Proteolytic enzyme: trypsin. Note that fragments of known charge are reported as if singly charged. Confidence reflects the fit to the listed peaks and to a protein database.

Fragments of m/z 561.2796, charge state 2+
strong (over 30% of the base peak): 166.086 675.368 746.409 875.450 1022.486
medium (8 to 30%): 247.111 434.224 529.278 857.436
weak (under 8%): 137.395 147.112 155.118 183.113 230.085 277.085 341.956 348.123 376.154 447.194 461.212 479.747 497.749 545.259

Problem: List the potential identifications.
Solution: VM(ox)EALQSAEK (0.99)

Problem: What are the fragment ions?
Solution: y1 +K 147.112, y4 +SAE 434.224, y6 +LQ 675.368, y7 +A 746.409, y8 +E 875.450, y9 +M(ox) 1022.486, b2 +VM(ox) 247.111, b3 +E 376.154, b4 +A 447.194, y5-NH3 545.259, y8-H2O 857.436, b2-CH4SO 183.113, prec-CH4SO²⁺ 529.278, internal M(ox)E 277.085, internal M(ox)EA 348.123

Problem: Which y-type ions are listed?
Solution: y1, y4, y6, y7, y8 and y9.

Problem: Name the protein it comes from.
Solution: Ribosome-binding protein 1 isoform X1 (LOC118275350, A0A9R0DQW3, Spodoptera frugiperda), residues 695 to 704; it is shared, with other genes numbering 2.